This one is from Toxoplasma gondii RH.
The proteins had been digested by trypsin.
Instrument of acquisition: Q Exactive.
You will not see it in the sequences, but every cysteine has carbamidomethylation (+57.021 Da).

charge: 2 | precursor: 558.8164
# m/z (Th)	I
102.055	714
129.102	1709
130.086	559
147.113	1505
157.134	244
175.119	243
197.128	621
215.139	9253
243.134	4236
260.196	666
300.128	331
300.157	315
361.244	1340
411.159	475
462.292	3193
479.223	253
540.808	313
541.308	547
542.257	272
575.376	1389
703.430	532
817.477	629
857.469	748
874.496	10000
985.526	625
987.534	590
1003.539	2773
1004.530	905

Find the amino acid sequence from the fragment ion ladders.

With a charge of 2+, the precursor at m/z 558.8164 amounts to 1115.618 Da as a neutral molecule.

Take water plus a proton (19.018) as the start and read the y series from the C-terminus:
y1 147.113: +128.095 = K
y2 260.196: +113.083 = L/I
y3 361.244: +101.048 = T
y4 462.292: +101.048 = T
y5 575.376: +113.084 = L/I
y6 703.430: +128.054 = Q
y7 817.477: +114.047 = N
y8 874.496: +57.019 = G
y9 1003.539: +129.043 = E
MH+ exceeds the last y ion by 113.09, corresponding to L/I

We read the b series from the N-terminus, starting from a proton (1.007):
b2 243.134: +242.127 = a gap, perhaps E + L/I, or K + N
b3 300.157: +57.023 = G
b5 542.257: +242.100 = a gap, perhaps N + Q

Record: peptide LEGNQITTLK, matched; mass 1115.619 Da, calculated. The ladders do not distinguish L from I.

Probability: 99%
Assigned peaks: 102.055 imm. E | 129.102 y1-H2O | 130.086 y1-NH3 | 147.113 y1 | 215.139 a2 | 243.134 b2 | 260.196 y2 | 300.128 internal-GNQ | 300.157 b3 | 361.244 y3 | 462.292 y4 | 542.257 b5 | 575.376 y5 | 703.430 y6 | 817.477 y7 | 857.469 y8-NH3 | 874.496 y8 | 985.526 y9-H2O | 1003.539 y9